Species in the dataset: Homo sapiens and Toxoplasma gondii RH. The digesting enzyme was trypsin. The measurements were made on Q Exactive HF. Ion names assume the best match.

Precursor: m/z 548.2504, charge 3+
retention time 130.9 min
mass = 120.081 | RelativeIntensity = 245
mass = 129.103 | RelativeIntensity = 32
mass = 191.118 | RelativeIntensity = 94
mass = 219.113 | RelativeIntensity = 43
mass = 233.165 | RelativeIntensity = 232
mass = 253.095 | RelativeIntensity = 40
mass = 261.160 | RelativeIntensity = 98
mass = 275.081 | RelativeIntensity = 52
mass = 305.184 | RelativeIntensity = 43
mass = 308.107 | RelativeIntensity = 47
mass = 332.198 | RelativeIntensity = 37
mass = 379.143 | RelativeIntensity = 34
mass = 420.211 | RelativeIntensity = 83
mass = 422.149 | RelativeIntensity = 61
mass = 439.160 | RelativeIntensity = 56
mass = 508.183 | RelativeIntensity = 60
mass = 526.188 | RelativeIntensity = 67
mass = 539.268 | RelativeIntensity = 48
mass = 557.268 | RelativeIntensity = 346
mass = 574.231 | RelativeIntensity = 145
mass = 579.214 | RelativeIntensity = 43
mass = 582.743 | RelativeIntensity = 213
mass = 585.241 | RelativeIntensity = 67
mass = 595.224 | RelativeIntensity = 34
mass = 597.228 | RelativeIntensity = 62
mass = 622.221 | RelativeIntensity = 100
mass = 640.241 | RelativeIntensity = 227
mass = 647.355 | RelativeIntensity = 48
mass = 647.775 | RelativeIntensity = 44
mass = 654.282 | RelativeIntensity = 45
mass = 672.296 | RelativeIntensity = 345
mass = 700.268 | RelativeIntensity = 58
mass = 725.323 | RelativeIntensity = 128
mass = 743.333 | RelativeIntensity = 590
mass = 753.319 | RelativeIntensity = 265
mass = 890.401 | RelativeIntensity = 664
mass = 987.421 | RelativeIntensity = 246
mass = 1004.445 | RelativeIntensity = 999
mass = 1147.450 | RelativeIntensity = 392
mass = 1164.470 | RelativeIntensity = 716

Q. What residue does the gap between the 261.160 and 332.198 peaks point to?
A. The residue mass of alanine (A) is 71.037, which matches the gap of 71.038.

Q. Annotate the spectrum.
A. {"305.184": "y3 +SAK", "420.211": "y4 +D", "557.268": "y5 +H", "672.296": "y6 +D", "743.333": "y7 +A", "890.401": "y8 +F", "1004.445": "y9 +N", "1164.470": "y10 +C(cam)", "582.743": "y10++", "261.160": "b2 +LF", "332.198": "b3 +A", "129.103": "y1-H2O", "654.282": "y6-H2O", "725.323": "y7-H2O", "987.421": "y9-NH3", "1147.450": "y10-NH3", "574.231": "y10-NH3++", "233.165": "a2", "191.118": "int FA-CO", "219.113": "int FA", "253.095": "int DH", "275.081": "int C(cam)N", "308.107": "int FC(cam)", "379.143": "int AFC(cam)", "422.149": "int FC(cam)N", "439.160": "int ADHD", "120.081": "Imm-F"}

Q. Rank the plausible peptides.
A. LFAFC(cam)NFADHDSAK 99%

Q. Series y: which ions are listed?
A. y3, y4, y5, y6, y7, y8, y9 and y10.

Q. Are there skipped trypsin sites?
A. Count: 0.

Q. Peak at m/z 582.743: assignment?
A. m/z 582.743 is assigned as y10++, that is, the last 10 residues (CNFADHDSAK), charge 2+.

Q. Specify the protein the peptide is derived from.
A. Polyadenylate-binding protein (BN1205_065695, A0A125YFB9, Toxoplasma gondii), residues 301 to 314.